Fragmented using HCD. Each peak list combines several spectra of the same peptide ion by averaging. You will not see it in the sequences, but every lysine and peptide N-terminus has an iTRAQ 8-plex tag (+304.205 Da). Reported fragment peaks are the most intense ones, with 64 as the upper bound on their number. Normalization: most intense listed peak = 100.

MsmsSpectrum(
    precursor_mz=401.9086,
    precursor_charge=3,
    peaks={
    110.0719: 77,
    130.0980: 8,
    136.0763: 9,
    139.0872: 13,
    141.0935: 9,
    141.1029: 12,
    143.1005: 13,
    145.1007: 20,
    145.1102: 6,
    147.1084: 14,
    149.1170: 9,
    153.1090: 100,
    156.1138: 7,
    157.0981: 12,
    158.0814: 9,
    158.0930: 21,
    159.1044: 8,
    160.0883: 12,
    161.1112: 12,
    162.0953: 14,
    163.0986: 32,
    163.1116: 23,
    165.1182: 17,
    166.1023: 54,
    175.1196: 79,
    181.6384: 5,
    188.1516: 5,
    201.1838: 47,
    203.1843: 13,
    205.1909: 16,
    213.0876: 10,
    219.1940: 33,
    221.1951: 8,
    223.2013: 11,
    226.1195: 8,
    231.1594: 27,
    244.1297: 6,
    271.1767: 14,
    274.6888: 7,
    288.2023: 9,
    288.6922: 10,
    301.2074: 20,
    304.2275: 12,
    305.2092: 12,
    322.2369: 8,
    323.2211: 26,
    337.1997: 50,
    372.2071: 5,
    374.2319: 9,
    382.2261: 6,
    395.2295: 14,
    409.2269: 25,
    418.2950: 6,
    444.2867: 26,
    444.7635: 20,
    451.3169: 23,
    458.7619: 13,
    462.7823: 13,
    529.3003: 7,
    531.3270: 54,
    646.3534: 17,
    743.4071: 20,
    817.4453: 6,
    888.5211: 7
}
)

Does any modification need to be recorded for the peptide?
None to report.

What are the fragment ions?
158.0930 y(1)-NH3, 175.1196 y(1), 226.1195 internal-GSV-H2O, 231.1594 b(1)++, 244.1297 internal-GSV, 271.1767 y(2)-NH3, 288.2023 y(2), 305.2092 tag ion, 337.1997 b(3)++, 372.2071 y(7)++, 409.2269 b(5)++, 458.7619 b(6)++, 531.3270 y(5), 646.3534 y(6), 743.4071 y(7), 817.4453 b(5)

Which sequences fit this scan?
RPDGSVIR 99%